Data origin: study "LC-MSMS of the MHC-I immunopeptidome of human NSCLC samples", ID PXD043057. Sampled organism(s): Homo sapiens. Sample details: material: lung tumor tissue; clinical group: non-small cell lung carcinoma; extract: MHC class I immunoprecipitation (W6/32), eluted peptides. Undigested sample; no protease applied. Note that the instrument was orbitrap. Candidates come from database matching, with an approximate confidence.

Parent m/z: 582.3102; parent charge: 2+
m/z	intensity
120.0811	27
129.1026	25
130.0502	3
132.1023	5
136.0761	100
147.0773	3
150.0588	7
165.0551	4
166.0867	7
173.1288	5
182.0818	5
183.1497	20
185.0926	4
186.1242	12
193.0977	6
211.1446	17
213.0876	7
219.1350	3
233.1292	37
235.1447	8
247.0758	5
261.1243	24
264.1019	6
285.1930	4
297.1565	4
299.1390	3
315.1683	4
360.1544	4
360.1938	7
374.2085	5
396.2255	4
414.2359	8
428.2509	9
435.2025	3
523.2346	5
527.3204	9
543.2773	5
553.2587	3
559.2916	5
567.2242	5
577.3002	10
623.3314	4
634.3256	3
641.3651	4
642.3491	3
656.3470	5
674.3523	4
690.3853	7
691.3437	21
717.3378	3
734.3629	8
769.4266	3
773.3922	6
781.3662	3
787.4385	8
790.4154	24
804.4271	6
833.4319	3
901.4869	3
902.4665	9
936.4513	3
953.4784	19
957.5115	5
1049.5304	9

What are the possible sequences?
LPYVGKELNM
Reliability: 99%

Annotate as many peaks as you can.
y1 (150.0588), y2 (264.1019), y5 (634.3256), y6 (691.3437), y7 (790.4154), y8 (953.4784), b2 (211.1446), b3 (374.2085), b7 (787.4385), y2-17 (247.0758), y7-17 (773.3922), y8-17 (936.4513), b6-17 (641.3651), b7-18 (769.4266), a2 (183.1497), int(GK) (186.1242), int(PY-28) (233.1292), int(PY) (261.1243), int(VGK) (285.1930), int(GKE-18) (297.1565), int(GKE) (315.1683), int(PYV) (360.1938), int(VGKE) (414.2359), int(GKEL) (428.2509), int(PYVGKE) (674.3523), immonium Y (136.0761)

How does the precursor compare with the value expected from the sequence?
Referenced to the computed m/z of 582.3101, the error is +0.2 ppm.